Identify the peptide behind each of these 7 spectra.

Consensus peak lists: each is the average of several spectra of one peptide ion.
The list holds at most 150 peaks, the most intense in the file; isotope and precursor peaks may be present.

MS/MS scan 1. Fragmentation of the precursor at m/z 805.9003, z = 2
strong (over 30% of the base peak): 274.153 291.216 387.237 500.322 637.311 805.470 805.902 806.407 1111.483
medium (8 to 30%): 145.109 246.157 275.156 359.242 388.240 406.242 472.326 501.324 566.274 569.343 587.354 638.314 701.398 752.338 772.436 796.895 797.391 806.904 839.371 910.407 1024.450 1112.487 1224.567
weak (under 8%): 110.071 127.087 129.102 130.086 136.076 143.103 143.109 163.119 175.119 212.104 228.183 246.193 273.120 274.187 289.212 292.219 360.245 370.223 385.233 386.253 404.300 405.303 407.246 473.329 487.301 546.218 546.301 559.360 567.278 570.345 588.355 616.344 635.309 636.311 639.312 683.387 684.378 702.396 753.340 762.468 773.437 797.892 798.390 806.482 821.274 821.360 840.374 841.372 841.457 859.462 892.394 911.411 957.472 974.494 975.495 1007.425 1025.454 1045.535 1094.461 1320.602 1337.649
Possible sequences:
1) (+144.10)-ELISNASDAC(+57.02)DK(+144.10) | 0.99
Formula: C60[13C]6H111N17[15N]2O25S; Calculated monoisotopic mass: 1609.7861 Da
Explained peaks: 291.22 is y1+ | 406.24 is y2+ | 566.27 is y3+ | 637.31 is y4+ | 752.34 is y5+ | 839.37 is y6+ | 910.41 is y7+ | 1024.45 is y8+ | 1111.48 is y9+ | 1224.57 is y10+ | 1337.65 is y11+ | 274.15 is b1+ | 387.24 is b2+ | 500.32 is b3+ | 587.35 is b4+ | 701.40 is b5+ | 772.44 is b6+ | 859.46 is b7+ | 974.49 is b8+ | 1045.54 is b9+ | 274.19 is y1-NH3+ | 821.36 is y6-H2O+ | 892.39 is y7-H2O+ | 1007.43 is y8-NH3+ | 1094.46 is y9-NH3+ | 569.34 is b4-H2O+ | 683.39 is b5-H2O+ | 841.46 is b7-H2O+ | 957.47 is b8-NH3+ | 246.16 is a1+ | 359.24 is a2+ | 472.33 is a3+ | 559.36 is a4+ | 796.90 is prec-H2O++ | 797.39 is prec-NH3++ | 805.90 is prec++ | 273.12 is internal SNA | 145.11 is cleaved tag | 275.16 is b1+ isotope | 292.22 is y1+ isotope | 360.25 is a2+ isotope | 388.24 is b2+ isotope | 407.25 is y2+ isotope | 473.33 is a3+ isotope | 501.32 is b3+ isotope | 567.28 is y3+ isotope | 570.35 is b4-H2O+ isotope | 588.36 is b4+ isotope | 638.31 is y4+ isotope | 639.31 is y4+ 2nd isotope | 702.40 is b5+ isotope | 753.34 is y5+ isotope | 773.44 is b6+ isotope | 797.89 is prec-NH3++ isotope | 798.39 is prec-NH3++ 2nd isotope | 806.41 is prec++ isotope | 806.90 is prec++ 2nd isotope | 840.37 is y6+ isotope | 841.37 is y6+ 2nd isotope | 911.41 is y7+ isotope | 975.50 is b8+ isotope | 1025.45 is y8+ isotope | 1112.49 is y9+ isotope

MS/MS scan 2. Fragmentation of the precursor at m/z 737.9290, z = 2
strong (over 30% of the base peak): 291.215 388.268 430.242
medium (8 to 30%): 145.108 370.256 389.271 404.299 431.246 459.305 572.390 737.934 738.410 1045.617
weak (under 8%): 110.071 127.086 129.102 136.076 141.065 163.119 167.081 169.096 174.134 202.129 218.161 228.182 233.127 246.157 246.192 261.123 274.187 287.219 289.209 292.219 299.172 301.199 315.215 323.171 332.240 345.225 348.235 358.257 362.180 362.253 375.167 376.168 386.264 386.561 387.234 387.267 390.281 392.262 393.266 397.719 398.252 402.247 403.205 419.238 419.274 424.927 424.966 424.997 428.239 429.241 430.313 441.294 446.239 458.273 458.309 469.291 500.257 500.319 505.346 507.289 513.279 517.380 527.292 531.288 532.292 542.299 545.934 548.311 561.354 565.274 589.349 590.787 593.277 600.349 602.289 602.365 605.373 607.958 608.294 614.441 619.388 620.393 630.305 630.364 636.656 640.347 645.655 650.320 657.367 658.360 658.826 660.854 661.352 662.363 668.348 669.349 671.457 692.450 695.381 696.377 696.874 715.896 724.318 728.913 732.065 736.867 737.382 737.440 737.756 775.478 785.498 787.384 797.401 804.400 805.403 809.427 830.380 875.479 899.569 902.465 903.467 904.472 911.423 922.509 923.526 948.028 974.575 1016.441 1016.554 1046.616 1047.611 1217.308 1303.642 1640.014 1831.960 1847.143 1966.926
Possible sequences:
1) (+144.10)-GLDPYNVLAPK(+144.10) | 0.99
Formula: C63[13C]6H111N15[15N]2O18; Calculated monoisotopic mass: 1473.8435 Da
Explained peaks: 291.22 is y1+ | 388.27 is y2+ | 459.31 is y3+ | 572.39 is y4+ | 671.46 is y5+ | 785.50 is y6+ | 1045.62 is y8+ | 202.13 is b1+ | 315.22 is b2+ | 430.24 is b3+ | 527.29 is b4+ | 804.40 is b6+ | 903.47 is b7+ | 1016.55 is b8+ | 274.19 is y1-NH3+ | 370.26 is y2-H2O+ | 441.29 is y3-H2O+ | 174.13 is a1+ | 287.22 is a2+ | 402.25 is a3+ | 875.48 is a7+ | 737.93 is prec++ | 169.10 is internal AP | 233.13 is internal PY-CO | 261.12 is internal PY | 375.17 is internal PYN | 658.36 is internal PYNVLA | 136.08 is imm(Y) | 145.11 is cleaved tag | 292.22 is y1+ isotope | 376.17 is internal PYN isotope | 389.27 is y2+ isotope | 390.28 is y2+ 2nd isotope | 431.25 is b3+ isotope | 805.40 is b6+ isotope | 904.47 is b7+ isotope | 1046.62 is y8+ isotope | 1047.61 is y8+ 2nd isotope

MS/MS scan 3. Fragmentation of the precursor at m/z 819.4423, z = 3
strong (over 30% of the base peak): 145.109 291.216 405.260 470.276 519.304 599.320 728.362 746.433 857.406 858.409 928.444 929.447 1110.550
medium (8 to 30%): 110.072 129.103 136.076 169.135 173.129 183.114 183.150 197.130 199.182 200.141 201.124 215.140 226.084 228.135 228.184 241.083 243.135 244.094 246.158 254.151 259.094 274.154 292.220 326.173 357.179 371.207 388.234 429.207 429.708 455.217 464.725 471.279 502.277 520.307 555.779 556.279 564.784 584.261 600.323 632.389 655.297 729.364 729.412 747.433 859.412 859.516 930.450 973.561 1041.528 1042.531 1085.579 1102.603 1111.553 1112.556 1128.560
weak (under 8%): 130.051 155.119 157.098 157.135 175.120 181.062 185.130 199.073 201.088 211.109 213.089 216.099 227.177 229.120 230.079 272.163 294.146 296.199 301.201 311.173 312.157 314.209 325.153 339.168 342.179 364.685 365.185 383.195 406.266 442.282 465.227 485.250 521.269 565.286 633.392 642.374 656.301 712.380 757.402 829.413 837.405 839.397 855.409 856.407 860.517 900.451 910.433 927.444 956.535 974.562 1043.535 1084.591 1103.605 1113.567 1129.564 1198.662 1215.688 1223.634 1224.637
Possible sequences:
1) (+144.10)-EPVEEEAISIIENININNK(+144.10) | 0.99
Formula: C101[13C]6H178N26[15N]2O37; Calculated monoisotopic mass: 2455.3050 Da
Explained peaks: 291.22 is y1+ | 405.26 is y2+ | 519.30 is y3+ | 632.39 is y4+ | 746.43 is y5+ | 859.52 is y6+ | 973.56 is y7+ | 1102.60 is y8+ | 1215.69 is y9+ | 274.15 is b1+ | 371.21 is b2+ | 470.28 is b3+ | 599.32 is b4+ | 728.36 is b5+ | 857.41 is b6+ | 928.44 is b7+ | 1041.53 is b8+ | 1128.56 is b9+ | 388.23 is y2-NH3+ | 502.28 is y3-NH3+ | 729.41 is y5-NH3+ | 956.54 is y7-NH3+ | 1084.59 is y8-H2O+ | 1085.58 is y8-NH3+ | 1198.66 is y9-NH3+ | 839.40 is b6-H2O+ | 910.43 is b7-H2O+ | 1110.55 is b9-H2O+ | 1223.63 is b10-H2O+ | 246.16 is a1+ | 442.28 is a3+ | 829.41 is a6+ | 900.45 is a7+ | 157.14 is internal AI-CO | 169.14 is internal PV-CO | 173.13 is internal IS-CO | 183.11 is internal IS-H2O | 185.13 is internal AI | 197.13 is internal PV | 199.18 is internal II-CO | 200.14 is internal NI-CO | 201.09 is internal EA | 201.12 is internal IS | 211.11 is internal VE-H2O | 215.14 is internal IE-CO | 216.10 is internal EN-CO | 226.08 is internal EN-H2O | 227.18 is internal II | 228.14 is internal NI | 229.12 is internal VE | 241.08 is internal EE-H2O | 243.14 is internal IE | 244.09 is internal EN | 254.15 is internal AIS-H2O | 259.09 is internal EE | 272.16 is internal AIS | 296.20 is internal ISI-H2O | 314.21 is internal ISI | 326.17 is internal PVE | 339.17 is internal IEN-H2O | 342.18 is internal NIN | 357.18 is internal IEN | 455.22 is internal PVEE | 584.26 is internal PVEEE | 655.30 is internal PVEEEA | 145.11 is cleaved tag | 292.22 is y1+ isotope | 406.27 is y2+ isotope | 471.28 is b3+ isotope | 520.31 is y3+ isotope | 600.32 is b4+ isotope | 633.39 is y4+ isotope | 656.30 is internal PVEEEA isotope | 729.36 is b5+ isotope | 747.43 is y5+ isotope | 858.41 is b6+ isotope | 859.41 is b6+ 2nd isotope | 860.52 is y6+ isotope | 929.45 is b7+ isotope | 930.45 is b7+ 2nd isotope | 974.56 is y7+ isotope | 1042.53 is b8+ isotope | 1043.54 is b8+ 2nd isotope | 1103.61 is y8+ isotope | 1111.55 is b9-H2O+ isotope | 1112.56 is b9-H2O+ 2nd isotope | 1113.57 is b9-H2O+ 3rd isotope | 1129.56 is b9+ isotope | 1224.64 is b10-H2O+ isotope

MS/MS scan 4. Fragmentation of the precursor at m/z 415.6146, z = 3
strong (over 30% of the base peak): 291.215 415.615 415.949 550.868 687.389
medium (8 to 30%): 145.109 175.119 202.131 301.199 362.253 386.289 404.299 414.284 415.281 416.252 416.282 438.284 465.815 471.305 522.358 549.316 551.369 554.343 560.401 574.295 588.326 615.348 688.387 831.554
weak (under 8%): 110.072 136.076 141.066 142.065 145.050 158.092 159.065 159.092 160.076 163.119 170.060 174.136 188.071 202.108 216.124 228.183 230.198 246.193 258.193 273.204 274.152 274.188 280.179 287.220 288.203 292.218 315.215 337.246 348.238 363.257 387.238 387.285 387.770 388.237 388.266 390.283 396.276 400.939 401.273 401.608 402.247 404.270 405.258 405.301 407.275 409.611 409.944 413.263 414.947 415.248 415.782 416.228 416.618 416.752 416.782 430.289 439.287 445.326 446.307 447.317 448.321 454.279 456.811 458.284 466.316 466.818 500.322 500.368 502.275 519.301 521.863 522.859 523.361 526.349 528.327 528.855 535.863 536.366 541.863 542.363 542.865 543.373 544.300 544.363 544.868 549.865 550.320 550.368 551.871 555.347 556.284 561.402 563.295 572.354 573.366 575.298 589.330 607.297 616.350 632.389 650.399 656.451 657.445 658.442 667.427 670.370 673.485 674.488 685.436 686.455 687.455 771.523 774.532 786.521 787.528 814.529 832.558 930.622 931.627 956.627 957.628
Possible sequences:
1) (+144.10)-GLVGTIIK(+144.10)R | 0.99
Formula: C51[13C]6H105N15[15N]2O13; Calculated monoisotopic mass: 1243.8220 Da
Explained peaks: 175.12 is y1+ | 447.32 is y2+ | 560.40 is y3+ | 673.49 is y4+ | 337.25 is y4++ | 774.53 is y5+ | 387.77 is y5++ | 831.55 is y6+ | 930.62 is y7+ | 465.82 is y7++ | 522.36 is y8++ | 202.13 is b1+ | 315.22 is b2+ | 471.31 is b4+ | 572.35 is b5+ | 685.44 is b6+ | 535.86 is b8++ | 158.09 is y1-NH3+ | 430.29 is y2-NH3+ | 543.37 is y3-NH3+ | 814.53 is y6-NH3+ | 407.28 is y6-H2O++ | 456.81 is y7-H2O++ | 396.28 is b3-H2O+ | 554.34 is b5-H2O+ | 667.43 is b6-H2O+ | 174.14 is a1+ | 287.22 is a2+ | 386.29 is a3+ | 544.36 is a5+ | 657.45 is a6+ | 409.61 is prec-H2O+++ | 415.62 is prec+++ | 145.11 is cleaved tag | 409.94 is prec-H2O+++ isotope | 415.95 is prec+++ isotope | 416.28 is prec+++ 2nd isotope | 416.62 is prec+++ 3rd isotope | 448.32 is y2+ isotope | 466.32 is y7++ isotope | 466.82 is y7++ 2nd isotope | 522.86 is y8++ isotope | 523.36 is y8++ 2nd isotope | 536.37 is b8++ isotope | 555.35 is b5-H2O+ isotope | 561.40 is y3+ isotope | 573.37 is b5+ isotope | 658.44 is a6+ isotope | 674.49 is y4+ isotope | 832.56 is y6+ isotope | 931.63 is y7+ isotope

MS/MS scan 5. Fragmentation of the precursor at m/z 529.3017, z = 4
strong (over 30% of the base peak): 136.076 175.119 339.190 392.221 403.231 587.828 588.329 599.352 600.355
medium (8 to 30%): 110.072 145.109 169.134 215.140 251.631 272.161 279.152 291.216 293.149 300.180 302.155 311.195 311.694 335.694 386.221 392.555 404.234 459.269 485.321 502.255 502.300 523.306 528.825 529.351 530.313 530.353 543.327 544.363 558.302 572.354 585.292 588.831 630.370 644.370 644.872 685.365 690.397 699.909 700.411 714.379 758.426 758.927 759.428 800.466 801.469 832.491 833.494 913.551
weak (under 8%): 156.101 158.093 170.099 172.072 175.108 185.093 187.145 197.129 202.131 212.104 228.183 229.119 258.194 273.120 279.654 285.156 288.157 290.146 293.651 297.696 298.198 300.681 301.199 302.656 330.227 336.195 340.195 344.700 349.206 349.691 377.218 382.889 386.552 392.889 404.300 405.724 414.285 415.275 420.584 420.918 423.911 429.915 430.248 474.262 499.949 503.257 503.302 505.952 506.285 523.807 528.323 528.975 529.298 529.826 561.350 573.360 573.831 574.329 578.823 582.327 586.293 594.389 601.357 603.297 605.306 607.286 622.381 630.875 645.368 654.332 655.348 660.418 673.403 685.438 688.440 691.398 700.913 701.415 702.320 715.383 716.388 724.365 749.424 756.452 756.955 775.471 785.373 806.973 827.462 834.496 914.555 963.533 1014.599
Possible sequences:
1) (+144.10)-GHYTIGK(+144.10)EIIDPVLDR | 0.99
Formula: C90[13C]6H156N24[15N]2O27; Calculated monoisotopic mass: 2113.1775 Da
Explained peaks: 175.12 is y1+ | 290.15 is y2+ | 403.23 is y3+ | 502.30 is y4+ | 599.35 is y5+ | 300.18 is y5++ | 714.38 is y6+ | 827.46 is y7+ | 699.91 is y11++ | 756.45 is y12++ | 202.13 is b1+ | 339.19 is b2+ | 170.10 is b2++ | 502.26 is b3+ | 251.63 is b3++ | 603.30 is b4+ | 302.16 is b4++ | 523.31 is b7++ | 349.21 is b7+++ | 587.83 is b8++ | 392.22 is b8+++ | 644.37 is b9++ | 429.92 is b9+++ | 758.43 is b11++ | 505.95 is b11+++ | 158.09 is y1-NH3+ | 273.12 is y2-NH3+ | 582.33 is y5-NH3+ | 405.72 is y7-NH3++ | 585.29 is b4-H2O+ | 293.15 is b4-H2O++ | 349.69 is b5-H2O++ | 578.82 is b8-H2O++ | 749.42 is b11-H2O++ | 311.20 is a2+ | 474.26 is a3+ | 529.30 is prec++++ | 169.13 is internal PV-CO | 187.15 is internal TI-CO | 197.13 is internal PV | 215.14 is internal TI | 229.12 is internal ID | 272.16 is internal TIG | 330.23 is internal GK(+144.10) | 459.27 is internal GK(+144.10)E | 544.36 is internal TIGK(+144.10) | 572.35 is internal IGK(+144.10)E | 110.07 is imm(H) | 136.08 is imm(Y) | 145.11 is cleaved tag | 293.65 is b4-H2O++ isotope | 300.68 is y5++ isotope | 302.66 is b4++ isotope | 340.20 is b2+ isotope | 392.56 is b8+++ isotope | 392.89 is b8+++ 2nd isotope | 404.23 is y3+ isotope | 430.25 is b9+++ isotope | 503.26 is b3+ isotope | 503.30 is y4+ isotope | 506.29 is b11+++ isotope | 523.81 is b7++ isotope | 573.36 is internal IGK(+144.10)E isotope | 586.29 is b4-H2O+ isotope | 588.33 is b8++ isotope | 588.83 is b8++ 2nd isotope | 600.36 is y5+ isotope | 601.36 is y5+ 2nd isotope | 644.87 is b9++ isotope | 645.37 is b9++ 2nd isotope | 700.41 is y11++ isotope | 700.91 is y11++ 2nd isotope | 701.42 is y11++ 3rd isotope | 715.38 is y6+ isotope | 716.39 is y6+ 2nd isotope | 756.96 is y12++ isotope | 758.93 is b11++ isotope | 759.43 is b11++ 2nd isotope

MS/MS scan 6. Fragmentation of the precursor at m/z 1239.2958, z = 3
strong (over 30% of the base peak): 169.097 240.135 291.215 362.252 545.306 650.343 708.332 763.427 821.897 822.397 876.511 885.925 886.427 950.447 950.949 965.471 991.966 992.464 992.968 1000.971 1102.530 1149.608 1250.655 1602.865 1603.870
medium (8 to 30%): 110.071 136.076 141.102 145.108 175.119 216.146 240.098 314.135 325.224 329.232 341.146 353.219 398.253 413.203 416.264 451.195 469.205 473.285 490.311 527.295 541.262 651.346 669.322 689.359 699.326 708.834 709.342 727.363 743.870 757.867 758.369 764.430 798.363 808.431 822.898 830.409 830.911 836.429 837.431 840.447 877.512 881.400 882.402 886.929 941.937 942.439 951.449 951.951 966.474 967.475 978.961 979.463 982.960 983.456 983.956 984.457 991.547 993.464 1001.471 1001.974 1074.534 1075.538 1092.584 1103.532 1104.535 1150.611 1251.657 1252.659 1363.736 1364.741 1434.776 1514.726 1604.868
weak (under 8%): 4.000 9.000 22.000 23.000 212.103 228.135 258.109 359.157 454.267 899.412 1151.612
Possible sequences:
1) (+144.10)-AISESGFEHPSEVQQETIPAAITGTDILC(+57.02)QAK(+144.10) | 0.99
Formula: C155[13C]6H259N41[15N]2O55S; Calculated monoisotopic mass: 3714.8654 Da
Explained peaks: 291.22 is y1+ | 362.25 is y2+ | 490.31 is y3+ | 650.34 is y4+ | 763.43 is y5+ | 876.51 is y6+ | 991.55 is y7+ | 1092.58 is y8+ | 1149.61 is y9+ | 1250.66 is y10+ | 1363.74 is y11+ | 1434.78 is y12+ | 1602.87 is y14+ | 216.15 is b1+ | 329.23 is b2+ | 416.26 is b3+ | 545.31 is b4+ | 689.36 is b6+ | 836.43 is b7+ | 965.47 is b8+ | 1102.53 is b9+ | 708.33 is b12++ | 1514.73 is b13+ | 757.87 is b13++ | 821.90 is b14++ | 885.93 is b15++ | 950.45 is b16++ | 1000.97 is b17++ | 473.29 is y3-NH3+ | 398.25 is b3-H2O+ | 527.30 is b4-H2O+ | 699.33 is b12-H2O++ | 941.94 is b16-NH3++ | 991.97 is b17-H2O++ | 808.43 is a7+ | 1074.53 is a9+ | 141.10 is internal PA-CO | 169.10 is internal PA | 228.14 is internal VQ | 240.10 is internal QE-H2O | 240.14 is internal PAA | 258.11 is internal QE | 314.14 is internal PSE | 341.15 is internal QET-H2O | 353.22 is internal IPAA | 359.16 is internal QET | 413.20 is internal PSEV | 451.20 is internal EHPS | 454.27 is internal PAAIT | 541.26 is internal PSEVQ | 669.32 is internal PSEVQQ | 110.07 is imm(H) | 145.11 is cleaved tag | 651.35 is y4+ isotope | 708.83 is b12++ isotope | 709.34 is b12++ 2nd isotope | 758.37 is b13++ isotope | 764.43 is y5+ isotope | 822.40 is b14++ isotope | 822.90 is b14++ 2nd isotope | 837.43 is b7+ isotope | 877.51 is y6+ isotope | 886.43 is b15++ isotope | 886.93 is b15++ 2nd isotope | 942.44 is b16-NH3++ isotope | 950.95 is b16++ isotope | 951.45 is b16++ 2nd isotope | 951.95 is b16++ 3rd isotope | 966.47 is b8+ isotope | 967.48 is b8+ 2nd isotope | 992.46 is b17-H2O++ isotope | 992.97 is b17-H2O++ 2nd isotope | 993.46 is b17-H2O++ 3rd isotope | 1001.47 is b17++ isotope | 1001.97 is b17++ 2nd isotope | 1075.54 is a9+ isotope | 1103.53 is b9+ isotope | 1104.54 is b9+ 2nd isotope | 1150.61 is y9+ isotope | 1151.61 is y9+ 2nd isotope | 1251.66 is y10+ isotope | 1252.66 is y10+ 2nd isotope | 1364.74 is y11+ isotope | 1603.87 is y14+ isotope | 1604.87 is y14+ 2nd isotope

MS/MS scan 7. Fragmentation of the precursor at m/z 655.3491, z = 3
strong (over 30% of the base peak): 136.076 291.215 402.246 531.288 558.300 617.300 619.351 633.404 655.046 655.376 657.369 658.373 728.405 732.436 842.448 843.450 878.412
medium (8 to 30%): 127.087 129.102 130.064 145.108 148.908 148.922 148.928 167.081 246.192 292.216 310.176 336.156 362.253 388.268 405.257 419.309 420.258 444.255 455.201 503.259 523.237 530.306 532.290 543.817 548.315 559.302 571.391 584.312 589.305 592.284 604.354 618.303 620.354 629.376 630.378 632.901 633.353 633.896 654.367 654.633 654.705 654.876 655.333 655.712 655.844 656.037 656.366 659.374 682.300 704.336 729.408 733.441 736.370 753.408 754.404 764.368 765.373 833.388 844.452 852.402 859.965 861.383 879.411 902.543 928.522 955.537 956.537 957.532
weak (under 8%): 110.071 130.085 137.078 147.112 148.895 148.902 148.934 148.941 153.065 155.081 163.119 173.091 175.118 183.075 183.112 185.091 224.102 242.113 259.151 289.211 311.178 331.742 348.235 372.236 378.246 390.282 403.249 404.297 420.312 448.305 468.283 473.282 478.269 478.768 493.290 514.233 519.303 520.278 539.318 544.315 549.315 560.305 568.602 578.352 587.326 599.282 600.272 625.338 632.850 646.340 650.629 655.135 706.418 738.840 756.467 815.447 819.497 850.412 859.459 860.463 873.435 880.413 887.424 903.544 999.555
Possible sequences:
1) (+144.10)-ETQNFNPSGLLAQEK(+144.10) | 0.99
Formula: C80[13C]6H138N22[15N]2O28; Calculated monoisotopic mass: 1963.0254 Da
Explained peaks: 291.22 is y1+ | 420.26 is y2+ | 548.32 is y3+ | 619.35 is y4+ | 732.44 is y5+ | 902.54 is y7+ | 543.82 is y9++ | 503.26 is b3+ | 617.30 is b4+ | 764.37 is b5+ | 878.41 is b6+ | 402.25 is y2-H2O+ | 530.31 is y3-H2O+ | 531.29 is y3-NH3+ | 600.27 is b4-NH3+ | 861.38 is b6-NH3+ | 589.31 is a4+ | 736.37 is a5+ | 850.41 is a6+ | 224.10 is internal PSG-H2O | 242.11 is internal PSG | 468.28 is internal PSGLL | 539.32 is internal PSGLLA | 145.11 is cleaved tag | 292.22 is y1+ isotope | 403.25 is y2-H2O+ isotope | 532.29 is y3-NH3+ isotope | 544.32 is y9++ isotope | 549.32 is y3+ isotope | 618.30 is b4+ isotope | 620.35 is y4+ isotope | 733.44 is y5+ isotope | 765.37 is b5+ isotope | 879.41 is b6+ isotope | 880.41 is b6+ 2nd isotope | 903.54 is y7+ isotope

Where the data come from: Sampled organism(s): Plasmodium falciparum. The experiment used HCD for fragmentation.